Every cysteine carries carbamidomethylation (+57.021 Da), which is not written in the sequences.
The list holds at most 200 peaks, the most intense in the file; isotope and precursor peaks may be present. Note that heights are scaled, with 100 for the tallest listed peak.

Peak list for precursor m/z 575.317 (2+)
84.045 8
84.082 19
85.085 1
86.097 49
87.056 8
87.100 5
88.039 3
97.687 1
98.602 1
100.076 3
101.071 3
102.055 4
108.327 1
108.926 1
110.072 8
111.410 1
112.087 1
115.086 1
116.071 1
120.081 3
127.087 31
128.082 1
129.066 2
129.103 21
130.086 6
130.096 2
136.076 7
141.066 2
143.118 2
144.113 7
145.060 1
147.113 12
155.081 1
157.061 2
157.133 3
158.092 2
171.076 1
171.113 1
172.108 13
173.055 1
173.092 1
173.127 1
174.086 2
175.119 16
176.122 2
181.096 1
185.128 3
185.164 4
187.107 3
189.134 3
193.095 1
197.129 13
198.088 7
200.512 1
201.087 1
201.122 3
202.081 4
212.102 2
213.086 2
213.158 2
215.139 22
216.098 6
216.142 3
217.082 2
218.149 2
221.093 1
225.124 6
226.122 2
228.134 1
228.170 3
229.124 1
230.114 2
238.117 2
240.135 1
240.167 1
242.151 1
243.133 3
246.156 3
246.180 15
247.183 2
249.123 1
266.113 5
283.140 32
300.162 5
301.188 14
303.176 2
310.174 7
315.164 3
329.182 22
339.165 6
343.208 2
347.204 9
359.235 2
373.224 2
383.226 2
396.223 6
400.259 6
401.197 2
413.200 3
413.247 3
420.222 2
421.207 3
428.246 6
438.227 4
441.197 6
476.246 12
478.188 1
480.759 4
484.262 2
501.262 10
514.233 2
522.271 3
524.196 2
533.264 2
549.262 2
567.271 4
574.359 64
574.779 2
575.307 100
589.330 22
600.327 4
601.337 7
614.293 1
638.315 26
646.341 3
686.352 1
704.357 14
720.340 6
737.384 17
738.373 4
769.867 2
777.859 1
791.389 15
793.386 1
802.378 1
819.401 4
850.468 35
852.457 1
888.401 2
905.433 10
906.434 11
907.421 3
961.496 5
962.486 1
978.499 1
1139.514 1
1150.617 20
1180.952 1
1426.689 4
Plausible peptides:
1) K[+43.0058]QLVAEQYK	very likely
Molecular formula: C51H84N14O16
Calculated monoisotopic mass: 1148.6190 Da
Annotation: immonium E-H2O at 84.045, immonium K-NH3 at 84.082, immonium K-NH3 M+1 at 85.085, immonium L/I at 86.097, immonium L/I M+1 at 87.100, immonium Q at 101.071, immonium E at 102.055, y1-H2O+ at 129.103, y1-NH3+ at 130.086, immonium Y at 136.076, a1+ at 144.113, y1+ at 147.113, b2-NH3+ at 283.140, b2+ at 300.162, y2+ at 310.174, b3-NH3+ at 396.223, b3+ at 413.247, y3-H2O+ at 420.222, y3-NH3+ at 421.207, y3+ at 438.227, y8-H2O++ at 480.759, y4-H2O+ at 549.262, y4+ at 567.271, y5+ at 638.315, y6-NH3+ at 720.340, y6+ at 737.384, y7+ at 850.468, y8-NH3+ at 961.496

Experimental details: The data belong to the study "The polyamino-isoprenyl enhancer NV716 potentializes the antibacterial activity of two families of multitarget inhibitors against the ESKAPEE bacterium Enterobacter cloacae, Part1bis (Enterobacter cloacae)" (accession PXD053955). The origin of the sample is Enterobacter cloacae. Sample details: strain: ATCC 23355; material: cell lysate; extract: streptavidin enrichment of click-labelled proteins. The digestion used trypsin. Instrument used: Q Exactive Plus. Peaks come from MaxQuant's processed lists, in which most multiply charged fragments are given as 1+.